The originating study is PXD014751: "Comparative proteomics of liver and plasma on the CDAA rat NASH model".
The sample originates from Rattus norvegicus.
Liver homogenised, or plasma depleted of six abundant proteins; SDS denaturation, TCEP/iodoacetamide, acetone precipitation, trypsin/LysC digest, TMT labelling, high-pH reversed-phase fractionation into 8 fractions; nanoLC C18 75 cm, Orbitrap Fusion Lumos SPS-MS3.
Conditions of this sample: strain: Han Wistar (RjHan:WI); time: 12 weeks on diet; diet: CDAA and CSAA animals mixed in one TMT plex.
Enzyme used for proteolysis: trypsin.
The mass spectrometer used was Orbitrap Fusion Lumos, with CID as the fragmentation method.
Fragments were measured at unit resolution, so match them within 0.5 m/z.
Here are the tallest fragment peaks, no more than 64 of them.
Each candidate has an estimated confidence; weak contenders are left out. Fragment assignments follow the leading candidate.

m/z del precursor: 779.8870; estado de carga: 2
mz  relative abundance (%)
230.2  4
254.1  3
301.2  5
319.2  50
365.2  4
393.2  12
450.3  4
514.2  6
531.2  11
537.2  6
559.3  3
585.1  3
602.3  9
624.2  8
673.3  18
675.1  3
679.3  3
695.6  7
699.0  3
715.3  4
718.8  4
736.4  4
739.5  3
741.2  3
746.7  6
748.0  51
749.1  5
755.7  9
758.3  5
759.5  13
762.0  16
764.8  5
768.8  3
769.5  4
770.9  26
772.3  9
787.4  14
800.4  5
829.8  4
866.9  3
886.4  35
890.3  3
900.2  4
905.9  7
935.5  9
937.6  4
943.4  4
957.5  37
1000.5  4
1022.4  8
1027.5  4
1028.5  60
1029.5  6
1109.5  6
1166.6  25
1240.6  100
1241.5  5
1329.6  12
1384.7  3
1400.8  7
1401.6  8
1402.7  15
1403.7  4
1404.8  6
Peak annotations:
y3 +GSR 319.2
y5 +PD 531.2
y6 +A 602.3
y7 +A 673.3
y8 +V 772.3
y9 +Y 935.5
y10 +S 1022.4
y11 +S 1109.5
y12 +G 1166.6
b1 +(tmt)-Y 393.2
b2 +G 450.3
b3 +S 537.2
b4 +S 624.2
b5 +Y 787.4
b6 +V 886.4
b7 +A 957.5
b8 +A 1028.5
b10 +PD 1240.6
b12 +GS 1384.7
y3-H2O 301.2
y5-NH3 514.2
b5-H2O 769.5
a1 365.2
a8 1000.5
precursor-H2O 2+ 770.9
b8 M+1 1029.5
b10 M+1 1241.5
Call: (tmt)-YGSSYVAAPDGSR (very high)
Modifications: a TMT 6/10/11-plex tag on the N-terminus
Elemental formula: C65[13C]4H104N17[15N]O23
Theoretical neutral mass: 1557.7626 Da
Precursor error: -2.0 ppm
Matched intensity: 66%
Protein: Beta-ureidopropionase (Upb1, Q03248)
Location: 314-326
Taxon: Rattus norvegicus
Measured neutral mass: 1557.759 Da